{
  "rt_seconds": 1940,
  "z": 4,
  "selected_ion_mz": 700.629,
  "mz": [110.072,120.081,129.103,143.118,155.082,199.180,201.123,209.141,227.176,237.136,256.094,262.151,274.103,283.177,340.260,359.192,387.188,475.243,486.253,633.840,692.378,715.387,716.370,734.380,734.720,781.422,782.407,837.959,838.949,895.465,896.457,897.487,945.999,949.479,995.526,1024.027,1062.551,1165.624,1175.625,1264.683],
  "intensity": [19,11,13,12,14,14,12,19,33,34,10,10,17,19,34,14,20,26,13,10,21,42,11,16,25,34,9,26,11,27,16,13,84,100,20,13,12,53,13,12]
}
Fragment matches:
y2+: 262.151
y14++: 781.422
y15++: 837.959
y16++: 895.465
y17++: 945.999
y18++: 995.526
y19++: 1024.027
y20+++: 715.387
y21+++: 734.380
b3+: 274.103
b4+: 387.188
b5+: 486.253
b3-H2O+: 256.094
a4+: 359.192
Imm-H: 110.072
y21+++ isotope: 734.720
Putative IDs: {"GTDIVLGPGVTDLGGLHILGTERHESR": "probable, 90%"}
PTMs: none
Molecular formula: C120H199N37O40
Bond coverage: 12 of 26
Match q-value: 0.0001
Source protein: Protein translocase subunit SecA (secA, A0A4P6HRF0)
Measured neutral mass: 2798.487 Da
Order not shown by the fragments: G1-D3, G14-E25, S26-R27

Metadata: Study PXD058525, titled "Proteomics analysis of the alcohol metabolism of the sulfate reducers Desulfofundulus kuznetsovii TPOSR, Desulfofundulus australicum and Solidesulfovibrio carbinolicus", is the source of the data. Recorded for this sample: material: cells; genotype: wild type; treatment: electron donor: methanol; dose: 20 mM; medium: sulfate basal medium with cobalt and vitamin B12; time: mid-exponential phase. Digested with trypsin. Spectra were acquired by HCD fragmentation; the instrument was Orbitrap Exploris 480.